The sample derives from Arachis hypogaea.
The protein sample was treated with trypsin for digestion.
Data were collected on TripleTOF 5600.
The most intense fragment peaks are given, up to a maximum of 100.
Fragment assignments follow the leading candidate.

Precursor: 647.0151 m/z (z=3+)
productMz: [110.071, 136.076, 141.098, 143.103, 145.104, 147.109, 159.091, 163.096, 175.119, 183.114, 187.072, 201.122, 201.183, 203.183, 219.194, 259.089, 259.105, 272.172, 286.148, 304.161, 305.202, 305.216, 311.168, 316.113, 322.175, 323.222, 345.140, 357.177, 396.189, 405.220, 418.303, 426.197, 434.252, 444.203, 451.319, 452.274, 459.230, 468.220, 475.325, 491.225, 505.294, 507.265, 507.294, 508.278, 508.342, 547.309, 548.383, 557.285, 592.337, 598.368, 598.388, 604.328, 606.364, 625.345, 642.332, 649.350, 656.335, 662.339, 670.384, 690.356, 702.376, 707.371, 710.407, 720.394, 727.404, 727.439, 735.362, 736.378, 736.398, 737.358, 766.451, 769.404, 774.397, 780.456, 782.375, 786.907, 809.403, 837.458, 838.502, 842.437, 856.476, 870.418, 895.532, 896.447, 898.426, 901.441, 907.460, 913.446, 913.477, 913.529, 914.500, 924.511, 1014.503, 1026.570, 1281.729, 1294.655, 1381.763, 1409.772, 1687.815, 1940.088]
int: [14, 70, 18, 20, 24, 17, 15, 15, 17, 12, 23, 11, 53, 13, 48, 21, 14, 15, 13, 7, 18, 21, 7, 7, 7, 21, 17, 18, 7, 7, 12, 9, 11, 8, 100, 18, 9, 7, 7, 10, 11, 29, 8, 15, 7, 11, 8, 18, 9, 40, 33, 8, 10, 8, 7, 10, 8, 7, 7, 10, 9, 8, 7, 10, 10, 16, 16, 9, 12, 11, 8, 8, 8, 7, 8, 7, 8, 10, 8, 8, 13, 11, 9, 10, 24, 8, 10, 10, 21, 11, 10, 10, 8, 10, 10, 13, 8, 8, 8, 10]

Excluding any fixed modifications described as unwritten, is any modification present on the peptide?
Yes, namely an iTRAQ 8-plex tag on K15.

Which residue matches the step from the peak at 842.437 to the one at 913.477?
The interval measures 71.040 and matches alanine (A), residue mass 71.037.

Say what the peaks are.
b2-H2O+ = 183.11, b2+ = 201.12, whole tag = 305.22, b3-H2O+ = 311.17, y1+ = 451.32, b5+ = 557.29, y2+ = 598.39, b6+ = 670.38, y3-NH3+ = 710.41, b7+ = 727.40, y3+ = 727.44, b8+ = 842.44, y4+ = 856.48, b9-NH3+ = 896.45, b9+ = 913.48, y6+ = 1026.57

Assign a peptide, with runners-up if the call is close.
ISQEVLGDALGEEFK[iTRAQ8plex]
Reliability: almost certain, 99%
Alternative assignments: none close

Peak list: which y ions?
y1, y2, y3, y4 and y6.

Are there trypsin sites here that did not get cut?
It has none.

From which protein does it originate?
40S ribosomal protein S6 (Ahy_A10g051097, A0A445BBI6), residues 32 to 46; number of other genes with the same peptide: 2.